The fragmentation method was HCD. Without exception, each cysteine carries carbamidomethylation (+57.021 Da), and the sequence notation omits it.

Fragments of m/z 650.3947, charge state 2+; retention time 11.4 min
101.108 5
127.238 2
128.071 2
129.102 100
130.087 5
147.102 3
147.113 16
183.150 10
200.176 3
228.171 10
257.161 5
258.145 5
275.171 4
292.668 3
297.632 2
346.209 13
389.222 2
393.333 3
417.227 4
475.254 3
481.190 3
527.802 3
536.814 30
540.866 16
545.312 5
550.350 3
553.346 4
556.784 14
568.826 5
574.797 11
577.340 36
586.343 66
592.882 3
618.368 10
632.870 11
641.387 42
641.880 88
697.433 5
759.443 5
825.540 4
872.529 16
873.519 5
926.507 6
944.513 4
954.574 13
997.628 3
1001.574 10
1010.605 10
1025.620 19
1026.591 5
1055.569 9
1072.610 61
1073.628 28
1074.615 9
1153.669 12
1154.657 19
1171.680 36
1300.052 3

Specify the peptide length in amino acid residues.
Residue count: 11.

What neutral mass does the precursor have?
Mass (neutral) 1298.775 Da, computed as (m/z − 1.00728) × 2.

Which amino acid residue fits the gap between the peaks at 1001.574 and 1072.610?
The spacing comes out at 71.036. That corresponds to alanine (A), residue mass 71.037.

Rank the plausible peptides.
KVAEIRKEAQK, probability 0.99

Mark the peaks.
101.11 a1, 129.10 y1-H2O, 130.09 y1-NH3, 147.11 y1, 200.18 a2, 228.17 b2, 257.16 y2-H2O, 258.15 y2-NH3, 275.17 y2, 346.21 y3, 475.25 y4, 527.80 y9-H2O^2, 536.81 y9^2, 568.83 b10-NH3^2, 577.34 b10^2, 586.34 y10^2, 641.39 precursor-H2O^2, 641.88 precursor-NH3^2, 697.43 b6, 759.44 y6, 872.53 y7, 954.57 b8, 1001.57 y8, 1025.62 b9, 1072.61 y9, 1153.67 b10, 1154.66 y10-NH3, 1171.68 y10

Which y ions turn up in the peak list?
y1, y2, y3, y4, y6, y7, y8, y9 and y10.

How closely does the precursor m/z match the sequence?
Compared with the calculated m/z (650.3908), the error amounts to +6.0 ppm.